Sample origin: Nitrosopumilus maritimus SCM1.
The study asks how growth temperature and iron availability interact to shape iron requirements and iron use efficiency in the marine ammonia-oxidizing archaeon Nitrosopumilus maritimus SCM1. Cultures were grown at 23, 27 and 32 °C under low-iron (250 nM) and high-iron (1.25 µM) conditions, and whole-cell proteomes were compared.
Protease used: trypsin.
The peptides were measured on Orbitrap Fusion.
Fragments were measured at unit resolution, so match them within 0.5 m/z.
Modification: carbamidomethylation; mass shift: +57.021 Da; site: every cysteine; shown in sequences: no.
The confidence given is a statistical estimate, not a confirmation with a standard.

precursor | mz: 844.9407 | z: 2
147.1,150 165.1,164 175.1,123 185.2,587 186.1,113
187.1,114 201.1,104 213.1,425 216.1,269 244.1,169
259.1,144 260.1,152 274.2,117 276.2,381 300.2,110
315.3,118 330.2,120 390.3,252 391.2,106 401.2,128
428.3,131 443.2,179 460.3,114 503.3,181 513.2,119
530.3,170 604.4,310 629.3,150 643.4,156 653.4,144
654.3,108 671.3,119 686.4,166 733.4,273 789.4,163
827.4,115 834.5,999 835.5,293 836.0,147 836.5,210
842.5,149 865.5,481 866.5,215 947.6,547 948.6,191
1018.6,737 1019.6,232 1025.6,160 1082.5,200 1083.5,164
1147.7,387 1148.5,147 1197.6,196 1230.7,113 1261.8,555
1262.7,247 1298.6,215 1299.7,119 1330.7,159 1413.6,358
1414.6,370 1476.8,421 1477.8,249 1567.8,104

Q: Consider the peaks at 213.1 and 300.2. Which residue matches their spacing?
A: Observed difference: 87.1. Matching residue: serine (S). Residue mass: 87.0.

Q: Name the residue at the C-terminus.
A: Lysine [K].

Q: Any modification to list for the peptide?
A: No, none.

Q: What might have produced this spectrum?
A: {"IVSQNEAITETINEK": 0.99}

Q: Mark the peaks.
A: {"y1": 147.1, "y2": 276.2, "y3": 390.3, "y4": 503.3, "y5": 604.4, "y6": 733.4, "y7": 834.5, "y8": 947.6, "y9": 1018.6, "y10": 1147.7, "y11": 1261.8, "y13": 1476.8, "b2": 213.1, "b3": 300.2, "b4": 428.3, "b6": 671.3, "y2-NH3": 259.1, "y12-H2O++": 686.4, "b6-H2O": 653.4, "a2": 185.2, "a6": 643.4, "prec-H2O++": 836.0, "y7 13C": 835.5, "y8 13C": 948.6, "y9 13C": 1019.6, "y10 13C": 1148.5, "y11 13C": 1262.7, "y13 13C": 1477.8}